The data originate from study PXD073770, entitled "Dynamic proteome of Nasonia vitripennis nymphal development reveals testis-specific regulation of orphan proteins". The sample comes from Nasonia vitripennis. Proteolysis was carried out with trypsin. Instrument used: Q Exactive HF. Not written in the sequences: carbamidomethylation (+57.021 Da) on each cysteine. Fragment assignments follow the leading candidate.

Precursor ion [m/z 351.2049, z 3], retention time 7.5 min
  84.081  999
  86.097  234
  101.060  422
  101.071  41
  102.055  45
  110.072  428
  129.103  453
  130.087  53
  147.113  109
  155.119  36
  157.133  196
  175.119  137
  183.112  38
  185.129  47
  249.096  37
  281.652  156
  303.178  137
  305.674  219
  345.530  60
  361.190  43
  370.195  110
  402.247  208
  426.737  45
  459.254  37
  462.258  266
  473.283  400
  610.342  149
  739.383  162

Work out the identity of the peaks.
y1 175.12; y2 303.18; y3 402.25; y4 473.28; y5 610.34; y5 2+ 305.67; y6 739.38; y6 2+ 370.20; y7 2+ 426.74; y8 2+ 462.26; y6-H2O 2+ 361.19; b2-NH3 183.11; b5-NH3 2+ 281.65; prec-NH3 3+ 345.53; int(AI-CO) 157.13; int(AI) 185.13; immonium K-NH3 84.08; immonium L/I 86.10; immonium Q 101.07; immonium E 102.06; immonium H 110.07

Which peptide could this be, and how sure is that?
KAIEHAVQR 0.99

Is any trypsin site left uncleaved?
Yes: after K1 (1 in all).

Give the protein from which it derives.
Very long-chain specific acyl-CoA dehydrogenase, mitochondrial (A0A7M7G2G8), residues 338 to 346.